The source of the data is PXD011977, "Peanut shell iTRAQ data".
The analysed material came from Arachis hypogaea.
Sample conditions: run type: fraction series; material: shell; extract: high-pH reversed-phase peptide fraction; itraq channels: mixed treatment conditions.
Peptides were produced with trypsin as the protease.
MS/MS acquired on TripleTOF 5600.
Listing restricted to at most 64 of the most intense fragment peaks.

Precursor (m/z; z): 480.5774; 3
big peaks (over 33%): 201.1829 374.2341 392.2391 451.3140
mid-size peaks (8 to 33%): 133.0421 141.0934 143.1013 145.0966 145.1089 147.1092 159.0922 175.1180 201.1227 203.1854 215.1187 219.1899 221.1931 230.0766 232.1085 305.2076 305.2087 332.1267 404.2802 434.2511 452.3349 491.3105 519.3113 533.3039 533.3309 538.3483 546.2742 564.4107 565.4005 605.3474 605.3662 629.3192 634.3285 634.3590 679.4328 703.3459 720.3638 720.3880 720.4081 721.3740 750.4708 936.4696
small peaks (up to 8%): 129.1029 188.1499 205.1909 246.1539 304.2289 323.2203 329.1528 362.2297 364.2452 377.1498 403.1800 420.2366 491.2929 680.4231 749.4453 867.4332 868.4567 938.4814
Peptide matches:
- [+304.2054]-VDDLM[+15.9949]NWAR: 0.90
Elemental formula: C55[13C]7H98N17[15N]O19S | Precursor mass error: -5.4 ppm | Share of listed intensity explained: 15% | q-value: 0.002
Marked peaks: 175.12 y1 +R, 246.15 y2 +A, 546.27 y4 +NW, 404.28 b1 +[+304.2054]-V, 519.31 b2 +D, 634.33 b3 +D, 491.31 a2, 720.36 parent²⁺, 159.09 imm. W, 305.21 tag ion